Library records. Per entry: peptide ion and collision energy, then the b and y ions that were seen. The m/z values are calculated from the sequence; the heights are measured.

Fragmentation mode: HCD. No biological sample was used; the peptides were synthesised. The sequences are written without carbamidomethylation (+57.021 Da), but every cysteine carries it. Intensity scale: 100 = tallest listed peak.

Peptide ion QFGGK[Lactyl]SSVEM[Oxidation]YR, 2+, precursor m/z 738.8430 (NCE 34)
175.1190 (24) = y1; 276.1343 (22) = b2; 390.1772 (100) = b4;
590.2933 (7) = b5; 677.3253 (4) = b6; 764.3574 (7) = b7;
863.4258 (4) = b8

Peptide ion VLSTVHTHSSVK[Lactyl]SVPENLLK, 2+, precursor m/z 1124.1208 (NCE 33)
147.1128 (14) = y1; 213.1598 (10) = b2; 260.1969 (14) = y2;
373.2809 (11) = y3; 487.3239 (22) = y4; 637.3668 (13) = b6;
713.4192 (100) = y6; 718.3806 (11) = b13++; 738.4145 (15) = b7;
812.4876 (9) = y7; 875.4734 (10) = b8; 899.5197 (13) = y8;
924.0047 (10) = y16++; 1148.6058 (11) = b11; 1285.7362 (11) = y11;
1348.7219 (17) = b12; 1435.7540 (15) = b13; 1509.8271 (14) = y13;
1534.8224 (30) = b14

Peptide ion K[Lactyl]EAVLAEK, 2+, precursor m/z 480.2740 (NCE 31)
147.1128 (73) = y1; 250.6394 (1) = b4++; 276.1554 (29) = y2;
307.1814 (2) = b5++; 330.1660 (39) = b2; 347.1925 (33) = y3;
401.2031 (43) = b3; 460.2766 (31) = y4; 500.2715 (18) = b4;
559.3450 (27) = y5; 613.3555 (12) = b5; 630.3821 (100) = y6;
684.3926 (4) = b6; 759.4247 (47) = y7; 813.4352 (1) = b7

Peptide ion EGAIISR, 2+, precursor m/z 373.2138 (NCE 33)
175.1190 (60) = y1; 187.0713 (1) = b2; 244.6632 (1) = y4++;
258.1085 (5) = b3; 262.1510 (1) = y2; 375.2350 (100) = y3;
488.3191 (83) = y4; 616.3777 (6) = y6

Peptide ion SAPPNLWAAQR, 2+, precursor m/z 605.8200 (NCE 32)
159.0764 (9) = b2; 175.1190 (13) = y1; 256.1292 (2) = b3;
303.1775 (1) = y2; 316.1692 (2) = y5++; 353.1819 (1) = b4;
374.2146 (3) = y3; 445.2518 (6) = y4; 478.2591 (15) = y8++;
526.7855 (100) = y9++; 562.3040 (1) = y10++; 631.3311 (11) = y5;
744.4152 (6) = y6; 766.3882 (1) = b7; 837.4254 (1) = b8;
858.4581 (6) = y7; 955.5108 (20) = y8; 1052.5636 (3) = y9

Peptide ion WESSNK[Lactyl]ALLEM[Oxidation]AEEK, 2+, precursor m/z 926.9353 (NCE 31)
147.1128 (28) = y1; 276.1554 (30) = y2; 316.1292 (100) = b2;
403.1612 (16) = b3; 405.1980 (8) = y3; 438.1983 (4) = b7++;
476.2351 (23) = y4; 490.1932 (2) = b4; 525.2628 (1) = y9++;
604.2361 (10) = b5; 623.2705 (30) = y5; 682.3423 (4) = y11++;
689.3214 (8) = b11++; 752.3131 (37) = y6; 769.3743 (1) = y13++;
804.3522 (6) = b6; 865.3972 (37) = y7; 875.3893 (8) = b7;
978.4812 (61) = y8; 988.4734 (8) = b8; 1049.5183 (39) = y9;
1101.5575 (3) = b9; 1230.6001 (3) = b10; 1249.6344 (14) = y10;
1363.6774 (16) = y11; 1450.7094 (7) = y12; 1537.7415 (19) = y13;
1577.7152 (1) = b13

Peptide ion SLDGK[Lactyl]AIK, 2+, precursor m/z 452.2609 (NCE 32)
147.1128 (14) = y1; 201.1234 (29) = b2; 260.1969 (7) = y2;
294.6894 (1) = y5++; 316.1503 (3) = b3; 331.2340 (8) = y3;
352.2029 (1) = y6++; 373.1718 (14) = b4; 379.2082 (1) = b7++;
408.7449 (2) = y7++; 531.3501 (4) = y4; 573.2878 (1) = b5;
588.3715 (26) = y5; 703.3985 (100) = y6; 816.4825 (3) = y7

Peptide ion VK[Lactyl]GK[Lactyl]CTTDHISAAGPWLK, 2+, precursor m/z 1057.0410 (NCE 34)
147.1128 (55) = y1; 260.1969 (35) = y2; 300.1918 (100) = b2;
357.2133 (47) = b3; 543.3289 (50) = y4; 557.3293 (35) = b4;
600.3504 (83) = y5; 671.3875 (54) = y6; 742.4246 (36) = y7;
829.4567 (91) = y8; 942.5407 (42) = y9; 1079.5996 (53) = y10;
1295.6743 (24) = y12